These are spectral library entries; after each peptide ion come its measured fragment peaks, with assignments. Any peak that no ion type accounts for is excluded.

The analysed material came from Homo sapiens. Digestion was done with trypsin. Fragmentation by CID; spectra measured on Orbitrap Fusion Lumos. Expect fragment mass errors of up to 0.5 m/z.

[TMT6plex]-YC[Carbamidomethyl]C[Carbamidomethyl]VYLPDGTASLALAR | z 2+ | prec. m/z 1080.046
[393.27, 6] "b1"
[525.31, 2] "a2"
[553.30, 8] "b2"
[554.29, 3] "b2 isotope"
[630.48, 3] "y6"
[685.34, 7] "a3"
[701.47, 2] "y7"
[713.39, 20] "b3"
[714.34, 9] "b3 isotope"
[784.46, 13] "a4"
[802.68, 3] "y8"
[812.50, 33] "b4"
[813.48, 17] "b4 isotope"
[841.60, 2] "y9-H2O"
[842.56, 3] "y9-NH3"
[859.58, 100] "y9"
[947.47, 8] "a5"
[956.56, 2] "y10-H2O"
[974.71, 8] "y10"
[975.51, 70] "b5"
[1053.62, 4] "y11-H2O"
[1054.64, 8] "y11-NH3"
[1060.58, 8] "a6"
[1071.66, 38] "y11"
[1072.67, 24] "y11 isotope"
[1088.61, 34] "b6"
[1184.71, 17] "y12"
[1185.77, 27] "b7"
[1186.69, 3] "b7 isotope"
[1300.67, 39] "b8"
[1330.79, 2] "y13-NH3"
[1347.83, 21] "y13"
[1357.80, 2] "b9"
[1358.63, 2] "b9 isotope"
[1446.78, 4] "y14"
[1458.68, 2] "b10"
[1459.66, 2] "b10 isotope"
[1606.89, 3] "y15"
[1749.95, 2] "y16-NH3"
[1766.90, 4] "y16"
Confidence: 99%

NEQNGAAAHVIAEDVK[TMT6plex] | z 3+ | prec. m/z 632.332
[226.15, 4] "b2-H2O"
[244.14, 8] "b2"
[344.25, 5] "a3"
[372.21, 9] "b3"
[376.32, 100] "y1"
[377.27, 6] "y1 isotope"
[395.81, 5] "y5(2+)"
[447.35, 5] "b9(2+)"
[475.39, 38] "y2"
[476.34, 9] "y2 isotope"
[486.37, 8] "b4"
[496.85, 19] "b10(2+)"
[551.39, 11] "y14(3+)"
[553.45, 23] "b11(2+)"
[570.42, 10] "y8(2+)"
[573.41, 9] "y3-NH3"
[588.98, 29] "b12(2+)"
[590.46, 41] "y3"
[591.45, 6] "y3 isotope"
[606.04, 16] "y9(2+)"
[614.22, 18] "b6"
[615.14, 7] "b6 isotope"
[641.49, 9] "y10(2+)"
[653.53, 14] "b13(2+)"
[677.03, 9] "y11(2+)"
[705.55, 38] "y12(2+)"
[710.98, 53] "b14(2+)"
[719.50, 40] "y4"
[756.48, 4] "b8"
[760.52, 53] "b15(2+)"
[762.57, 59] "y13(2+)"
[790.52, 47] "y5"
[826.56, 62] "y14(2+)"
[903.62, 11] "y6"
[992.55, 5] "b10"
[1105.60, 9] "b11"
Confidence: 99%

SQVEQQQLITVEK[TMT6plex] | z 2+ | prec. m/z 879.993
[315.27, 3] "b3"
[376.30, 15] "y1"
[444.29, 3] "b4"
[487.31, 4] "y2-H2O"
[505.38, 67] "y2"
[554.31, 2] "b5-H2O"
[572.41, 28] "b5"
[604.42, 22] "y3"
[682.37, 2] "b6-H2O"
[683.36, 4] "b6-NH3"
[700.37, 7] "b6"
[705.51, 100] "y4"
[706.34, 2] "y4 isotope"
[772.57, 6] "y11(2+)"
[810.43, 4] "b7-H2O"
[818.60, 41] "y5"
[828.48, 10] "b7"
[871.22, 9] "precursor-H2O(2+)"
[923.51, 7] "b8-H2O"
[931.72, 26] "y6"
[941.52, 22] "b8"
[1036.63, 9] "b9-H2O"
[1037.53, 11] "b9-NH3"
[1054.61, 50] "b9"
[1055.63, 4] "b9 isotope"
[1059.71, 23] "y7"
[1137.62, 3] "b10-H2O"
[1138.49, 2] "b10-H2O isotope"
[1155.66, 13] "b10"
[1187.64, 47] "y8"
[1188.59, 6] "y8 isotope"
[1236.70, 28] "b11-H2O"
[1254.70, 21] "b11"
[1255.60, 2] "b11 isotope"
[1315.84, 9] "y9"
[1365.72, 4] "b12-H2O"
[1383.75, 13] "b12"
[1444.86, 7] "y10"
Confidence: 99%